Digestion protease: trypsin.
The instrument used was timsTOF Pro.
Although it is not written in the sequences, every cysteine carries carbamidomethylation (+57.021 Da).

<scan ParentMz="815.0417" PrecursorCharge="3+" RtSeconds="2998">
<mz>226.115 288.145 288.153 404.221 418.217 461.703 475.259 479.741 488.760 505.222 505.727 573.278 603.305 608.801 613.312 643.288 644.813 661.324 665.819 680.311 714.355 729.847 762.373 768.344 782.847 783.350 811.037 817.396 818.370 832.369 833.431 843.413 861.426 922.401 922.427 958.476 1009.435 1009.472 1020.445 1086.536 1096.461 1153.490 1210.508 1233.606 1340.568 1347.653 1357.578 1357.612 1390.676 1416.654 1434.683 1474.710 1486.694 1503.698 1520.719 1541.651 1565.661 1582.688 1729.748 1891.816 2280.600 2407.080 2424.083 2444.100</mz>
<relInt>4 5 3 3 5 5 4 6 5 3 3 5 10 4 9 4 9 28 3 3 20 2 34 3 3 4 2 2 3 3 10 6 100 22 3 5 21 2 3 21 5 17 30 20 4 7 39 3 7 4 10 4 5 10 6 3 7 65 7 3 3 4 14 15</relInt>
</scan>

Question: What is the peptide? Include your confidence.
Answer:
1. MRPVETFPQFGGSSCTGEATQR [99%]

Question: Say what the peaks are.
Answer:
mz,ion
404.221,y(3)
475.259,y(4)
661.324,y(6)
762.373,y(7)
922.401,y(8)
461.703,y(8)++
1009.435,y(9)
505.222,y(9)++
1096.461,y(10)
1153.490,y(11)
1210.508,y(12)
1357.578,y(13)
1582.688,y(15)
1729.748,y(16)
288.145,b(2)
613.312,b(5)
714.355,b(6)
861.426,b(7)
958.476,b(8)
479.741,b(8)++
1086.536,b(9)
1233.606,b(10)
1347.653,b(12)
1434.683,b(13)
1020.445,b(19)++
1340.568,y(13)-NH3
1565.661,y(15)-NH3
782.847,y(15)-H2O++
843.413,b(7)-H2O
608.801,b(10)-NH3++
665.819,b(12)-NH3++
1416.654,b(13)-H2O
1503.698,b(14)-H2O
832.369,b(15)-H2O++
833.431,a(7)
505.727,y(9)++ iso1
783.350,y(15)-H2O++ iso1

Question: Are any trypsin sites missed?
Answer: Missed sites: 0.